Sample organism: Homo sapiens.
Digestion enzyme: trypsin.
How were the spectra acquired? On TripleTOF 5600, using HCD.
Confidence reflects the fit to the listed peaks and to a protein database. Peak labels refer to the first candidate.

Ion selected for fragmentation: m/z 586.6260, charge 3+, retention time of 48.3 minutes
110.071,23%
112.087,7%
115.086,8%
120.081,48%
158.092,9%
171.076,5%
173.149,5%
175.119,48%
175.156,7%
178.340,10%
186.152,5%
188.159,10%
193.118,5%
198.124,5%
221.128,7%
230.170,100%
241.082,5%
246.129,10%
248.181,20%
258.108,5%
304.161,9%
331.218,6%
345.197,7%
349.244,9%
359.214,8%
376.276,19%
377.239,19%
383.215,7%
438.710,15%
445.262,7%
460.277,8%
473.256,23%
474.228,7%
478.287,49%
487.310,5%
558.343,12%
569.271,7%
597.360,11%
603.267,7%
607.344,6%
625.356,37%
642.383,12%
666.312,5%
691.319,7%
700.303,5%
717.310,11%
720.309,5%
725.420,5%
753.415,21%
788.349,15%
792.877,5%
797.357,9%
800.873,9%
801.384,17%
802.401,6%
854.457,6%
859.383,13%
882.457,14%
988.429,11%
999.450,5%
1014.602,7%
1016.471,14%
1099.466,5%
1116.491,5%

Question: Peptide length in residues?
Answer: 12 residues long.

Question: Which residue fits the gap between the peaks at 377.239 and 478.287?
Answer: The gap is 101.048, which matches threonine (T), residue mass 101.048.

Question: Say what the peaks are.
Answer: 175.12 (y1) | 331.22 (y2) | 246.13 (y3 2+) | 438.71 (y7 2+) | 691.32 (y11 2+) | 377.24 (b1) | 478.29 (b2) | 625.36 (b3) | 753.42 (b4) | 882.46 (b5) | 158.09 (y1-NH3) | 474.23 (y3-NH3) | 603.27 (y4-NH3) | 717.31 (y5-NH3) | 788.35 (y6-NH3) | 859.38 (y7-NH3) | 988.43 (y8-NH3) | 1116.49 (y9-NH3) | 460.28 (b2-H2O) | 607.34 (b3-H2O) | 349.24 (a1) | 597.36 (a3) | 725.42 (a4) | 854.46 (a5) | 258.11 (internal QE) | 112.09 (immonium R-NH3) | 120.08 (immonium F) | 230.17 (tag ion)

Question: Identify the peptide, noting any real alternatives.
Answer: [TMT6plex]-FTFQEAANEC[Carbamidomethyl]RR
Estimated probability: 0.99